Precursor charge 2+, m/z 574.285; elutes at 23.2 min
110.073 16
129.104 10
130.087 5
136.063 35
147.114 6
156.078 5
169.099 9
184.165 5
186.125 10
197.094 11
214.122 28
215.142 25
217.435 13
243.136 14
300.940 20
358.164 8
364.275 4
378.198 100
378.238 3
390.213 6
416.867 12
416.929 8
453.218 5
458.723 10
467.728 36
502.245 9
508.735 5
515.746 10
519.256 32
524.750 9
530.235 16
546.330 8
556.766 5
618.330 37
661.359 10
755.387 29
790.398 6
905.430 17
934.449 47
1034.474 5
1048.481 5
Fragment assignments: 147.114 y1 +K, 546.330 y5, 661.359 y6 +N[Deamidated], 790.398 y7 +E, 905.430 y8 +D, 453.218 y8++, 1034.474 y9 +E, 243.136 b2 +LE, 358.164 b3 +D, 129.104 y1-H2O, 130.087 y1-NH3, 508.735 y9-H2O++, 215.142 a2
Putative peptide: LEDEN[Deamidated]GDKVK (prob. 0.98)
Modified residues: deamidation on N5 | Molecular formula: C47H78N12O21 | Calculated mass: 1146.5404 Da | Explained intensity: 19% | Cleavages seen: 6 of 9 | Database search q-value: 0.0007 | Measured neutral mass: 1146.555 Da | Residues the ladder does not order: G6-V9

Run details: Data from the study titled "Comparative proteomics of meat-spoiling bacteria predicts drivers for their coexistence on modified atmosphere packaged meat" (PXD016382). Conditions of this sample: material: bacterial cells; medium: meat simulation medium; time: exponential growth phase. Digestion protease: trypsin. Spectra from Q Exactive HF-X, fragmentation method HCD.